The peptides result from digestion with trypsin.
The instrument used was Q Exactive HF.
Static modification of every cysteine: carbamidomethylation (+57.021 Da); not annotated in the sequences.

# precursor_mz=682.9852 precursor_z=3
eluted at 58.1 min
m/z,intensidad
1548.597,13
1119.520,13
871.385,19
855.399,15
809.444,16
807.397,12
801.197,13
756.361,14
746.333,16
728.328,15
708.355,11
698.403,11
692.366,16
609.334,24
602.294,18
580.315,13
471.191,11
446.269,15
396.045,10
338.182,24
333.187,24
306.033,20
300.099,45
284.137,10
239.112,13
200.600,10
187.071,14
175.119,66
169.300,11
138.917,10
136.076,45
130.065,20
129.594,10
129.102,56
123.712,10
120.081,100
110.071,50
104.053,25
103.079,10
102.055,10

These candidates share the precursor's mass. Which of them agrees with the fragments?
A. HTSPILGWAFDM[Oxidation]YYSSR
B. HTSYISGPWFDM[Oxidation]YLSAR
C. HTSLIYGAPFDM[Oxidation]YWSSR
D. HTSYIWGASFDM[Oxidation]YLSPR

B, namely HTSYISGPWFDM[Oxidation]YLSAR.

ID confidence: secure, 99%
Peak annotations:
mz,ion
120.081,immonium F
175.119,y1+
110.071,immonium H
136.076,immonium Y
104.053,immonium M
609.334,y5+
333.187,y3+
871.385,y7+
602.294,b5+
746.333,b7+
692.366,y6-CH4SO+
728.328,b7-H2O+
446.269,y4+
756.361,y6+
239.112,b2+
807.397,y7-CH4SO+
471.191,b4-H2O+
284.137,PW internal